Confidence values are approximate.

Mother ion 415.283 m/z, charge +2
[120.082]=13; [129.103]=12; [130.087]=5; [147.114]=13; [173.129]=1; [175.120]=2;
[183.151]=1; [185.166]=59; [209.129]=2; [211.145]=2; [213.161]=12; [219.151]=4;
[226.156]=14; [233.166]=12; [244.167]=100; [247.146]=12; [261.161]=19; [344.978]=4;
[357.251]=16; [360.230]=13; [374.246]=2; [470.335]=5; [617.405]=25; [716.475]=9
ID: IVFLLPK
Match confidence: 0.90
Other contenders: LVFLIPK (prob. 0.10)
Molecular formula: C43H72N8O8 | Matched intensity: 97% | Bond coverage: 6 of 6 | Observed mass: 828.551 Da | Order not shown by the fragments: none
Assigned peaks, assuming the first: F immonium (120.08) | y1-H2O (129.10) | y1-NH3 (130.09) | y1 (147.11) | internal-LP-CO (183.15) | a2 (185.17) | internal-LP (211.15) | b2 (213.16) | internal-VF-CO (219.15) | y2-H2O (226.16) | internal-FL-CO (233.17) | y2 (244.17) | internal-VF (247.15) | internal-FL (261.16) | y3 (357.25) | b3 (360.23) | internal-FLL (374.25) | y4 (470.34) | y5 (617.41) | y6 (716.48)

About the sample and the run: Biological source: Arabidopsis thaliana. The sample: strain: Col-0; genotype: wild type; material: seedlings (cotyledons); treatment: lincomycin; time: 6 days after sowing; extract: soluble protein fraction. The digesting enzyme was trypsin. Which instrument? Q Exactive.